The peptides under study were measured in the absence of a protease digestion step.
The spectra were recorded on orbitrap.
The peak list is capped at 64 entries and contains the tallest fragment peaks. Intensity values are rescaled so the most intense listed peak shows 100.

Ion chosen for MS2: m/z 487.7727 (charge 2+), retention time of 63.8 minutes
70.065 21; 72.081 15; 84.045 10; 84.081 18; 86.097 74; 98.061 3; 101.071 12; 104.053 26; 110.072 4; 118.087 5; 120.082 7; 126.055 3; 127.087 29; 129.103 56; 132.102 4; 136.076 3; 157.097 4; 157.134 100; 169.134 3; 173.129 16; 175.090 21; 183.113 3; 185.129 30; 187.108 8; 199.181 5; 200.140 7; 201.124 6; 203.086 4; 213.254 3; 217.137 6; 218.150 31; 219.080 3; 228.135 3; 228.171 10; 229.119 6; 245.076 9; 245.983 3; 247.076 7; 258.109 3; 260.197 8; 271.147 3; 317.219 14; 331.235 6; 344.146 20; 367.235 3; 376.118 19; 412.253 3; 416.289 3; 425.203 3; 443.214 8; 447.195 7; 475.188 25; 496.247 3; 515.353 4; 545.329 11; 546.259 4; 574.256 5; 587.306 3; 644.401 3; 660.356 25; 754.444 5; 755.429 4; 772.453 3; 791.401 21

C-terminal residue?
L/I, leucine or isoleucine.

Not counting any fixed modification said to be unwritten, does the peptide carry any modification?
The answer is no.

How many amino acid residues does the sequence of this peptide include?
9 residues long.

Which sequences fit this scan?
1) AMQEALAKL | confident, 99%

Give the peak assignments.
imm. E-18	84.045
imm. K-17	84.081
imm. L/I	86.097
imm. Q	101.071
imm. M	104.053
y1	132.102
a2	175.090
b2	203.086
y2	260.197
y3	331.235
y5	515.353
y6	644.401
y7-18	754.444
y7-17	755.429
y7	772.453